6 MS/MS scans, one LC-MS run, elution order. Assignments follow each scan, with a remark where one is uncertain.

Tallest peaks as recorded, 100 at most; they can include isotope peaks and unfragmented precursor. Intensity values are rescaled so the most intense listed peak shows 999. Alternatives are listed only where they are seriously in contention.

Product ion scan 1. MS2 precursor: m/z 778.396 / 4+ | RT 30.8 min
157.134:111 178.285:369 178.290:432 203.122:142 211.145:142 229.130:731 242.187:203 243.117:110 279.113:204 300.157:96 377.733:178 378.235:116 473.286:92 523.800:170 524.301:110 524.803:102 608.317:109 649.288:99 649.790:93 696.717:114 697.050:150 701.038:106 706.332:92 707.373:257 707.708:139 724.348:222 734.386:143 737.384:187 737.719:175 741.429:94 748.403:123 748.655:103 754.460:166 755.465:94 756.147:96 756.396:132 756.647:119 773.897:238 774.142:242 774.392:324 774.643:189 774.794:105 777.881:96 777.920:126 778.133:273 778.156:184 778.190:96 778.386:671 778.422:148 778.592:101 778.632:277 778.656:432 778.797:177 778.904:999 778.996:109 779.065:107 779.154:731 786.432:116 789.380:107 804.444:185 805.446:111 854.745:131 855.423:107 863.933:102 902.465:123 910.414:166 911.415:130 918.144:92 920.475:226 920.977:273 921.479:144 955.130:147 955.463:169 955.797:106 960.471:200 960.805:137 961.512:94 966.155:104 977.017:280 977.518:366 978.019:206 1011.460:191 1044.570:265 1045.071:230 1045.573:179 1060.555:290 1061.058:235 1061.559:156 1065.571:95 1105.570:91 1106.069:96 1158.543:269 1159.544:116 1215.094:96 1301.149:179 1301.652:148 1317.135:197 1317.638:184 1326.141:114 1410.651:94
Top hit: GHQVVASSSLVPHNDPTLLFTN[+0.9840]AGMNQFK, 0.90
Protein match: Alanine--tRNA ligase (alaS, Q8X3W8) | Position in protein: 20-48 | Taxon: Escherichia coli | Neutral mass: 3109.555 Da
Peak assignments: {"724.348": "y6", "910.414": "y8", "1011.460": "y9", "1065.571": "b11", "707.373": "b14(2+)", "863.933": "b17(2+)", "920.475": "b18(2+)", "977.017": "b19(2+)", "734.386": "b21(3+)", "855.423": "b17-17(2+)", "773.897": "precursor-18(4+)", "774.142": "precursor-17(4+)", "774.392": "precursor-17(4+) isotope", "774.643": "precursor-17(4+) 2nd isotope", "911.415": "y8 isotope", "920.977": "b18(2+) isotope", "921.479": "b18(2+) 2nd isotope", "977.518": "b19(2+) isotope", "978.019": "b19(2+) 2nd isotope"}

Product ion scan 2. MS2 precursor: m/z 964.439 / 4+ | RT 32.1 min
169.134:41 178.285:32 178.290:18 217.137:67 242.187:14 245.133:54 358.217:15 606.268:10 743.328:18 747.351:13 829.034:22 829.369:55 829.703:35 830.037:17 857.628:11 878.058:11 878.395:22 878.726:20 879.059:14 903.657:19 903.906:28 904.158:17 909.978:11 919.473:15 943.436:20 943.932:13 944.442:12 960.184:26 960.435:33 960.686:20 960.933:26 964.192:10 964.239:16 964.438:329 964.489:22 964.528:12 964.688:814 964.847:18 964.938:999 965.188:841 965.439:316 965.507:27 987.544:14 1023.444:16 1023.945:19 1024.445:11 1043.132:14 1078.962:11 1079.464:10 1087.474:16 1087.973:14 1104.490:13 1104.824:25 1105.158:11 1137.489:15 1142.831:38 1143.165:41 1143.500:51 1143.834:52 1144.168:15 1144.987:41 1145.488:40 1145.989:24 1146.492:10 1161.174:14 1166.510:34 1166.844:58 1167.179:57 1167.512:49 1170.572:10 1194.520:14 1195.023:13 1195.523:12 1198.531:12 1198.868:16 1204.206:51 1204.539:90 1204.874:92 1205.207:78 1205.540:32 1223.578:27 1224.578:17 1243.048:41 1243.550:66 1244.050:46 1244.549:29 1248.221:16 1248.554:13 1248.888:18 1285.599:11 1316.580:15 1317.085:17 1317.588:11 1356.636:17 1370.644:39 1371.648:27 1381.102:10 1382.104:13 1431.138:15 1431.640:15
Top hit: LMLAN[+0.9840]GQHEVEFPVDQC[+57.0215]MNFHADNLSLHENGMR, 0.80; or LMLANGQ[+0.9840]HEVEFPVDQC[+57.0215]MNFHADNLSLHENGMR, 0.05
Protein match: L-serine dehydratase 2 (sdaB, P30744) | Position in protein: 96-128 | Taxon: Escherichia coli | Neutral mass: 3853.727 Da
Peak assignments, assuming the first: {"606.268": "y5", "743.328": "y6", "943.436": "y8", "1170.572": "y10", "1285.599": "y11", "1356.636": "y12", "747.351": "y13(2+)", "1023.444": "y17(2+)", "1087.474": "y18(2+)", "1144.987": "y19(2+)", "1194.520": "y20(2+)", "1243.048": "y21(2+)", "829.034": "y21(3+)", "1316.580": "y22(2+)", "878.058": "y22(3+)", "1381.102": "y23(2+)", "1104.490": "y28(3+)", "1142.831": "y29(3+)", "1166.510": "y30(3+)", "1204.206": "y31(3+)", "245.133": "b2", "358.217": "b3", "1223.578": "b11", "1370.644": "b12", "1078.962": "y18-17(2+)", "217.137": "a2", "960.184": "precursor-17(4+)", "964.438": "precursor(4+)", "829.369": "y21(3+) isotope", "829.703": "y21(3+) 2nd isotope", "830.037": "y21(3+) 3rd isotope", "878.395": "y22(3+) isotope", "878.726": "y22(3+) 2nd isotope", "879.059": "y22(3+) 3rd isotope", "944.442": "y8 isotope", "960.435": "precursor-17(4+) isotope", "960.686": "precursor-17(4+) 2nd isotope", "960.933": "precursor-17(4+) 3rd isotope", "964.688": "precursor(4+) isotope", "964.938": "precursor(4+) 2nd isotope", "965.188": "precursor(4+) 3rd isotope", "1023.945": "y17(2+) isotope", "1024.445": "y17(2+) 2nd isotope", "1079.464": "y18-17(2+) isotope", "1087.973": "y18(2+) isotope", "1104.824": "y28(3+) isotope", "1105.158": "y28(3+) 2nd isotope", "1143.165": "y29(3+) isotope", "1143.500": "y29(3+) 2nd isotope", "1143.834": "y29(3+) 3rd isotope", "1145.488": "y19(2+) isotope", "1145.989": "y19(2+) 2nd isotope", "1146.492": "y19(2+) 3rd isotope", "1166.844": "y30(3+) isotope", "1167.179": "y30(3+) 2nd isotope", "1167.512": "y30(3+) 3rd isotope", "1195.023": "y20(2+) isotope", "1195.523": "y20(2+) 2nd isotope", "1204.539": "y31(3+) isotope", "1204.874": "y31(3+) 2nd isotope", "1205.207": "y31(3+) 3rd isotope", "1224.578": "b11 isotope", "1243.550": "y21(2+) isotope", "1244.050": "y21(2+) 2nd isotope", "1244.549": "y21(2+) 3rd isotope", "1317.085": "y22(2+) isotope", "1317.588": "y22(2+) 2nd isotope", "1371.648": "b12 isotope"}

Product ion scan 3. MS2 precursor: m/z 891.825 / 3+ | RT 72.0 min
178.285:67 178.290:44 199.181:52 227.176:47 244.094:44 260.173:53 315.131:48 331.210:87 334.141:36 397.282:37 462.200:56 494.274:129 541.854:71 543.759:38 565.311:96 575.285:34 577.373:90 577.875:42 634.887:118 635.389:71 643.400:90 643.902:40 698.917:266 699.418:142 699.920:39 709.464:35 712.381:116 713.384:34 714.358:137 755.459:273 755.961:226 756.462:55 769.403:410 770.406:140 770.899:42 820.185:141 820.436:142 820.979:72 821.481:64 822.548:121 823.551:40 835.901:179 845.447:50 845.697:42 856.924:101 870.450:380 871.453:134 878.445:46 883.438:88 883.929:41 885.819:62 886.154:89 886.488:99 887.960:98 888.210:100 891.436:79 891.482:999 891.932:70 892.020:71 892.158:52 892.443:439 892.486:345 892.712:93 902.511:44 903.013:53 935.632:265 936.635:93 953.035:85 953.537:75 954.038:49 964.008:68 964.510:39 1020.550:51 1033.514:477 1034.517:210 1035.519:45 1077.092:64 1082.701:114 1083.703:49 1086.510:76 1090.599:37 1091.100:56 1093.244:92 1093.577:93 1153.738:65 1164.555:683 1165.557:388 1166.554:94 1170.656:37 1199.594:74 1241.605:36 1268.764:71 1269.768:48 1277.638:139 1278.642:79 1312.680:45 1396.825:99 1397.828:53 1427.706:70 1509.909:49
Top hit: ILGLKPTVIFADQIMYTGFAYAAR[+14.0157], 0.90
Protein match: DNA-directed RNA polymerase subunit beta' (rpoC, P0A8T8) | Position in protein: 611-634 | Taxon: Escherichia coli | Neutral mass: 2672.453 Da
Peak assignments: {"260.173": "y2", "331.210": "y3", "494.274": "y4", "565.311": "y5", "712.381": "y6", "769.403": "y7", "870.450": "y8", "1033.514": "y9", "1164.555": "y10", "1277.638": "y11", "227.176": "b2", "397.282": "b4", "822.548": "b8", "935.632": "b9", "1082.701": "b10", "541.854": "b10(2+)", "1153.738": "b11", "577.373": "b11(2+)", "1268.764": "b12", "634.887": "b12(2+)", "1396.825": "b13", "698.917": "b13(2+)", "1509.909": "b14", "755.459": "b14(2+)", "820.979": "b15(2+)", "902.511": "b16(2+)", "953.035": "b17(2+)", "1090.599": "b20(2+)", "199.181": "a2", "885.819": "precursor-18(3+)", "244.094": "int. DQ", "315.131": "int. ADQ", "334.141": "int. FAD", "462.200": "int. FADQ", "577.875": "b11(2+) isotope", "635.389": "b12(2+) isotope", "699.418": "b13(2+) isotope", "699.920": "b13(2+) 2nd isotope", "713.384": "y6 isotope", "755.961": "b14(2+) isotope", "756.462": "b14(2+) 2nd isotope", "770.406": "y7 isotope", "821.481": "b15(2+) isotope", "823.551": "b8 isotope", "871.453": "y8 isotope", "886.154": "precursor-18(3+) isotope", "886.488": "precursor-18(3+) 2nd isotope", "903.013": "b16(2+) isotope", "936.635": "b9 isotope", "953.537": "b17(2+) isotope", "954.038": "b17(2+) 2nd isotope", "1034.517": "y9 isotope", "1035.519": "y9 2nd isotope", "1083.703": "b10 isotope", "1091.100": "b20(2+) isotope", "1165.557": "y10 isotope", "1166.554": "y10 2nd isotope", "1269.768": "b12 isotope", "1278.642": "y11 isotope", "1397.828": "b13 isotope"}

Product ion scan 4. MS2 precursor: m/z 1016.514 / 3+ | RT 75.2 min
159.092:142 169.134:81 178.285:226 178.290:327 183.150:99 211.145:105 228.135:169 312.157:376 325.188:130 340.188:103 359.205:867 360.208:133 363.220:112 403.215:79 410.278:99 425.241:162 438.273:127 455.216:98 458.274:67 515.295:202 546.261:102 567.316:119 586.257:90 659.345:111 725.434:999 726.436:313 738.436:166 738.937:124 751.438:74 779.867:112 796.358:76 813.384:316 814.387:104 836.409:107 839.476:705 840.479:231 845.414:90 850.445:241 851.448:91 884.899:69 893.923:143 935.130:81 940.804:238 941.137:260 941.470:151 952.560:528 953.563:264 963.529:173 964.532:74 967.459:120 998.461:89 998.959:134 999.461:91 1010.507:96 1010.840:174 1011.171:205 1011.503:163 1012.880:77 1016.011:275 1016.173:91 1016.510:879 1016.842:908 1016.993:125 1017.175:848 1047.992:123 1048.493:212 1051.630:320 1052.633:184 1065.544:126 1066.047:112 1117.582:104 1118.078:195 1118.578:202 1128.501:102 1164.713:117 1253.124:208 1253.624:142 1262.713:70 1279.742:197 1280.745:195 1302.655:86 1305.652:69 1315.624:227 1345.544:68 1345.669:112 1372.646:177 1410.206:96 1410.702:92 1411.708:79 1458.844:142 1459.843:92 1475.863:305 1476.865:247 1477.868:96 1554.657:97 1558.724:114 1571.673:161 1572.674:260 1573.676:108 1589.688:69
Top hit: INPIEDMPYDEN[-17.0265]GTPVDIVLNPLGVPSR, 0.70
Neutral mass: 3046.520 Da
Peak assignments: {"359.205": "y3", "458.274": "y4", "515.295": "y5", "725.434": "y7", "363.220": "y7(2+)", "839.476": "y8", "952.560": "y9", "1051.630": "y10", "1164.713": "y11", "1279.742": "y12", "1475.863": "y14", "738.436": "y14(2+)", "1118.078": "y21(2+)", "940.804": "y26(3+)", "228.135": "b2", "325.188": "b3", "438.273": "b4", "567.316": "b5", "813.384": "b7", "1262.713": "y12-17", "1458.844": "y14-17", "796.358": "b7-17", "1554.657": "b14-18", "410.278": "a4", "1010.507": "precursor-18(3+)", "1016.510": "precursor(3+)", "183.150": "int. PI-28", "211.145": "int. PI", "312.157": "int. PVD", "340.188": "int. PIE", "425.241": "int. PVDI", "455.216": "int. PIED", "586.257": "int. PIEDM", "360.208": "y3 isotope", "726.436": "y7 isotope", "738.937": "y14(2+) isotope", "814.387": "b7 isotope", "840.479": "y8 isotope", "941.137": "y26(3+) isotope", "941.470": "y26(3+) 2nd isotope", "953.563": "y9 isotope", "1010.840": "precursor-18(3+) isotope", "1011.171": "precursor-18(3+) 2nd isotope", "1011.503": "precursor-18(3+) 3rd isotope", "1016.842": "precursor(3+) isotope", "1017.175": "precursor(3+) 2nd isotope", "1052.633": "y10 isotope", "1118.578": "y21(2+) isotope", "1280.745": "y12 isotope", "1459.843": "y14-17 isotope", "1476.865": "y14 isotope", "1477.868": "y14 2nd isotope"}

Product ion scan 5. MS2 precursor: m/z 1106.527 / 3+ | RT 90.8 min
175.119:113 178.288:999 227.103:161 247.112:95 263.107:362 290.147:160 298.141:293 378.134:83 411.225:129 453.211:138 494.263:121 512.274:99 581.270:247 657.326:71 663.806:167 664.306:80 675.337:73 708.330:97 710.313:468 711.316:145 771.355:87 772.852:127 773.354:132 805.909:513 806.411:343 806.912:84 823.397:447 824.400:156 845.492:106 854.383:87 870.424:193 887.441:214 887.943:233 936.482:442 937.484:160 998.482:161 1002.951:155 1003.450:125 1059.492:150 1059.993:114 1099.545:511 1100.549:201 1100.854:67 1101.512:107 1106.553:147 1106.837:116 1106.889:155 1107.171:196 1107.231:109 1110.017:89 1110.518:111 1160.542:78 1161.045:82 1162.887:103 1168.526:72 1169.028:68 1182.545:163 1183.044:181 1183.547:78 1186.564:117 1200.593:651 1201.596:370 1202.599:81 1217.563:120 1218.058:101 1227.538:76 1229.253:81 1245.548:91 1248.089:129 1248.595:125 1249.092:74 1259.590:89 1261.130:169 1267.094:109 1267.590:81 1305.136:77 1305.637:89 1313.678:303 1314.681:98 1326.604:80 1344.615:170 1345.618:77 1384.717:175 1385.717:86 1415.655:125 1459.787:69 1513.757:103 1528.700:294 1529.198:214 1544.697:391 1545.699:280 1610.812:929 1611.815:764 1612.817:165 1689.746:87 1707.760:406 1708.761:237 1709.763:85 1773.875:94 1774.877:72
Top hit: IEDGIN[+0.9840]QVQC[+57.0215]SVAEYPEAITYLLEQYDR, 0.70; or IEDGINQ[+0.9840]VQC[+57.0215]SVAEYPEAITYLLEQYDR, 0.25
Protein match: RNA polymerase sigma factor RpoD (rpoD, P00579) | Position in protein: 123-150 | Taxon: Escherichia coli | Neutral mass: 3316.559 Da
Peak assignments, assuming the first: {"175.119": "y1", "290.147": "y2", "453.211": "y3", "581.270": "y4", "710.313": "y5", "823.397": "y6", "936.482": "y7", "1099.545": "y8", "1200.593": "y9", "1313.678": "y10", "1384.717": "y11", "1513.757": "y12", "1610.812": "y13", "805.909": "y13(2+)", "1773.875": "y14", "887.441": "y14(2+)", "1160.542": "y19(2+)", "771.355": "b7", "870.424": "b8", "998.482": "b9", "1245.548": "b11", "1344.615": "b12", "1415.655": "b13", "1544.697": "b14", "1707.760": "b15", "1227.538": "b11-18", "1326.604": "b12-18", "1689.746": "b15-18", "1100.854": "precursor-17(3+)", "227.103": "int. PE", "298.141": "int. PEA", "411.225": "int. PEAI", "512.274": "int. PEAIT", "675.337": "int. PEAITY", "711.316": "y5 isotope", "806.411": "y13(2+) isotope", "806.912": "y13(2+) 2nd isotope", "824.400": "y6 isotope", "887.943": "y14(2+) isotope", "937.484": "y7 isotope", "1100.549": "y8 isotope", "1161.045": "y19(2+) isotope", "1201.596": "y9 isotope", "1202.599": "y9 2nd isotope", "1314.681": "y10 isotope", "1345.618": "b12 isotope", "1385.717": "y11 isotope", "1545.699": "b14 isotope", "1611.815": "y13 isotope", "1612.817": "y13 2nd isotope", "1708.761": "b15 isotope", "1709.763": "b15 2nd isotope", "1774.877": "y14 isotope"}

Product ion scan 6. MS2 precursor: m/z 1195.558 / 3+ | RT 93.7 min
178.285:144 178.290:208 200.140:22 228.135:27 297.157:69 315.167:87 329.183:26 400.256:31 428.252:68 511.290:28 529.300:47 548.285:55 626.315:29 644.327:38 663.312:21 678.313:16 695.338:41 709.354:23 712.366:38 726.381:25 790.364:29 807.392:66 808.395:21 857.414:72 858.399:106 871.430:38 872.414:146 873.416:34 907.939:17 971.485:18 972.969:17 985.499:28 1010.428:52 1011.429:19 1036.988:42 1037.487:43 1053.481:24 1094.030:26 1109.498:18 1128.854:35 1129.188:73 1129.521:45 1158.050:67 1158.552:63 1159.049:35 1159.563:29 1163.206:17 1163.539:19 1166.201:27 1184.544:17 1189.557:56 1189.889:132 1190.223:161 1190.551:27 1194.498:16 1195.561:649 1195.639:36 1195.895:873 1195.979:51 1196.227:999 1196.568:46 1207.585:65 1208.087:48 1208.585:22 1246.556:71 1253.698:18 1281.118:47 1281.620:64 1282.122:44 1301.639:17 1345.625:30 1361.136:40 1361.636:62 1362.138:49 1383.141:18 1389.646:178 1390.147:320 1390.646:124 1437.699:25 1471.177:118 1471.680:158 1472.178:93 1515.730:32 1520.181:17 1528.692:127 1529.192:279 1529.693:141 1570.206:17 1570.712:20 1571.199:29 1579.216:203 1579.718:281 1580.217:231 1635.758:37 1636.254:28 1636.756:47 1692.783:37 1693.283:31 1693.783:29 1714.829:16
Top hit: VTNLTDYGC[+57.0215]FVEIEEGVE[+14.0157]GLVHVSEMDWTNK, 0.65; or VTNLTDYGC[+57.0215]FVEIEE[+14.0157]GVEGLVHVSEMDWTNK, 0.10; or VTNLTDYGC[+57.0215]FVEIE[+14.0157]EGVEGLVHVSEMDWTNK, 0.10
Protein match: Small ribosomal subunit protein bS1 (rpsA, P0AG69) | Position in protein: 284-314 | Taxon: Escherichia coli | Neutral mass: 3583.652 Da
Peak assignments, assuming the first: {"548.285": "y4", "663.312": "y5", "1010.428": "y8", "1109.498": "y9", "1246.556": "y10", "1345.625": "y11", "1515.730": "y13", "907.939": "y16(2+)", "1036.988": "y18(2+)", "1158.050": "y20(2+)", "1207.585": "y21(2+)", "1281.118": "y22(2+)", "1361.136": "y23(2+)", "1389.646": "y24(2+)", "1471.177": "y25(2+)", "1528.692": "y26(2+)", "1579.216": "y27(2+)", "1635.758": "y28(2+)", "1692.783": "y29(2+)", "1128.854": "y29(3+)", "315.167": "b3", "428.252": "b4", "529.300": "b5", "644.327": "b6", "807.392": "b7", "1520.181": "y26-17(2+)", "1570.206": "y27-18(2+)", "297.157": "b3-18", "511.290": "b5-18", "626.315": "b6-18", "790.364": "b7-17", "400.256": "a4", "1189.557": "precursor-18(3+)", "1195.561": "precursor(3+)", "200.140": "int. NL-28", "228.135": "int. NL", "329.183": "int. TNL", "808.395": "b7 isotope", "1011.429": "y8 isotope", "1037.487": "y18(2+) isotope", "1129.188": "y29(3+) isotope", "1129.521": "y29(3+) 2nd isotope", "1158.552": "y20(2+) isotope", "1159.049": "y20(2+) 2nd isotope", "1189.889": "precursor-18(3+) isotope", "1190.223": "precursor-18(3+) 2nd isotope", "1190.551": "precursor-18(3+) 3rd isotope", "1195.895": "precursor(3+) isotope", "1196.227": "precursor(3+) 2nd isotope", "1196.568": "precursor(3+) 3rd isotope", "1208.087": "y21(2+) isotope", "1208.585": "y21(2+) 2nd isotope", "1281.620": "y22(2+) isotope", "1282.122": "y22(2+) 2nd isotope", "1361.636": "y23(2+) isotope", "1362.138": "y23(2+) 2nd isotope", "1390.147": "y24(2+) isotope", "1390.646": "y24(2+) 2nd isotope", "1471.680": "y25(2+) isotope", "1472.178": "y25(2+) 2nd isotope", "1529.192": "y26(2+) isotope", "1529.693": "y26(2+) 2nd isotope", "1570.712": "y27-18(2+) isotope", "1579.718": "y27(2+) isotope", "1580.217": "y27(2+) 2nd isotope", "1636.254": "y28(2+) isotope", "1636.756": "y28(2+) 2nd isotope", "1693.283": "y29(2+) isotope", "1693.783": "y29(2+) 2nd isotope"}

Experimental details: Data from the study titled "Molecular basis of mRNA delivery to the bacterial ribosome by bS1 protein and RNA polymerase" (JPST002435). This one is from Escherichia coli. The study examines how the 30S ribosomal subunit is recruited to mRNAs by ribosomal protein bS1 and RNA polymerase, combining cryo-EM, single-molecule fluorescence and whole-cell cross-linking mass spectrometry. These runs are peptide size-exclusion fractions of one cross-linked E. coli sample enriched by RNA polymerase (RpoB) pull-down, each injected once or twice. Conditions of this sample: fraction: peptide SEC fraction 6. Cleavage enzyme: trypsin. Instrument used: Orbitrap Fusion Lumos. Fragmentation used: HCD.